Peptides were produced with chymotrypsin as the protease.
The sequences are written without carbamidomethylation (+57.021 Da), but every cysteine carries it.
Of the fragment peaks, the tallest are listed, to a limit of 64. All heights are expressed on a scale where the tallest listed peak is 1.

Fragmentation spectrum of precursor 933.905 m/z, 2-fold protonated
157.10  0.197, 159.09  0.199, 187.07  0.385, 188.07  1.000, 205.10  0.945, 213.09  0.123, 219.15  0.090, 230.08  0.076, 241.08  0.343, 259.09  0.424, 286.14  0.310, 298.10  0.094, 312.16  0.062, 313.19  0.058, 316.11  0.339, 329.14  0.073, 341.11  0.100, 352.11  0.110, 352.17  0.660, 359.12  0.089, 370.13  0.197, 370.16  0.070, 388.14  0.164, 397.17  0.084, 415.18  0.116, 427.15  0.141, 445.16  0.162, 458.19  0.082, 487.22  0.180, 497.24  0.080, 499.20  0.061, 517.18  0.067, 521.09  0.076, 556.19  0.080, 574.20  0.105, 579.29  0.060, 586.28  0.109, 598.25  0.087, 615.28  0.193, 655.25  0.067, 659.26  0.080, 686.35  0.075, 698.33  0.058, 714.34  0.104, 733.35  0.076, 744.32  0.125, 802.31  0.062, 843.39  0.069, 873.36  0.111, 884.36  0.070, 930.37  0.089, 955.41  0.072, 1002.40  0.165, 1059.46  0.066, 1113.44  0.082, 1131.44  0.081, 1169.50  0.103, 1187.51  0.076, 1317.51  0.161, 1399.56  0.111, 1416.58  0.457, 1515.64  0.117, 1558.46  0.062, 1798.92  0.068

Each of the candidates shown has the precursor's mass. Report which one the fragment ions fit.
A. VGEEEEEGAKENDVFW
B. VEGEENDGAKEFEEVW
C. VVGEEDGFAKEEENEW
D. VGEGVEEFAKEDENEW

The answer is A. Matched b and y ions: 10 for A, 4 for B, 2 for C and 4 for D.

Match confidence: very strong
Annotation: 205.10 y1+; 352.17 y2+; 1416.58 b13+; 316.11 internal GEE; 286.14 b3+; 159.09 W immonium; 370.13 internal EEE-H2O; 157.10 b2+; 487.22 internal KEND; 388.14 internal EEE; 445.16 internal GEEE; 1515.64 b14+; 415.18 b4+; 1399.56 b13-NH3+; 1169.50 b11-H2O+; 341.11 internal END-H2O; 298.10 internal GEE-H2O; 930.37 b9+; 359.12 internal END; 397.17 b4-H2O+; 458.19 internal ENDV; 1187.51 b11+; 329.14 internal NDV; 517.18 internal EEEE; 655.25 b6-H2O+; 802.31 b7+